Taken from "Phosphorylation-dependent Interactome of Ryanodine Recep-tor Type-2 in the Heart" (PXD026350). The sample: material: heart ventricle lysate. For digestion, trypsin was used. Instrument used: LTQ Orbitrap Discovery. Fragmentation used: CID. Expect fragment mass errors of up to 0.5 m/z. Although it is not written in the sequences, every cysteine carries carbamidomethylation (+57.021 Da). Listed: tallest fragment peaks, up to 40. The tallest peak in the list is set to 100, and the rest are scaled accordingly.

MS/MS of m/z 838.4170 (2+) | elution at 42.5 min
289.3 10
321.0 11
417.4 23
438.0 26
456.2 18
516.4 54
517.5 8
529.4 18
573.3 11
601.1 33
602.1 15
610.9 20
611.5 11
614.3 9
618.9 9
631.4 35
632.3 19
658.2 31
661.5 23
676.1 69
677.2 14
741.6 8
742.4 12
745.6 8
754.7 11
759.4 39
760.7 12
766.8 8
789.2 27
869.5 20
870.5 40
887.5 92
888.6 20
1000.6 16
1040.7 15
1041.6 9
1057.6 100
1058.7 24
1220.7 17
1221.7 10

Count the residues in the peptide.
The peptide is 14 residues long.

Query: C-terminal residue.
R = arginine.

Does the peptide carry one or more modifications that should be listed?
Yes, it bears cyclisation to pyroglutamate on the N-terminus.

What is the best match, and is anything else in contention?
* [-17.0265]-QGWTYGIQQDVKNR [0.99]

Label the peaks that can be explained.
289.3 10 y2
321.0 11 unknown
417.4 23 y3
438.0 26 unknown
456.2 18 b4
516.4 54 y4
517.5 8 y4 iso1
529.4 18 y9 2+
573.3 11 unknown
601.1 33 unknown
602.1 15 unknown
610.9 20 y10 2+
611.5 11 unknown
614.3 9 y5-NH3
618.9 9 unknown
631.4 35 y5
632.3 19 y5 iso1
658.2 31 b6-H2O
661.5 23 y11 2+
676.1 69 b6
677.2 14 b6 iso1
741.6 8 y6-H2O
742.4 12 y6-NH3
745.6 8 y12-H2O 2+
754.7 11 y12 2+
759.4 39 y6
760.7 12 unknown
766.8 8 unknown
789.2 27 unknown
869.5 20 y7-H2O
870.5 40 unknown
887.5 92 y7
888.6 20 y7 iso1
1000.6 16 y8
1040.7 15 y9-NH3
1041.6 9 y9-NH3 iso1
1057.6 100 y9
1058.7 24 y9 iso1
1220.7 17 y10
1221.7 10 y10 iso1

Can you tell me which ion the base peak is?
The m/z 1057.6 peak is y9, meaning the last 9 residues (GIQQDVKNR), charge 1+.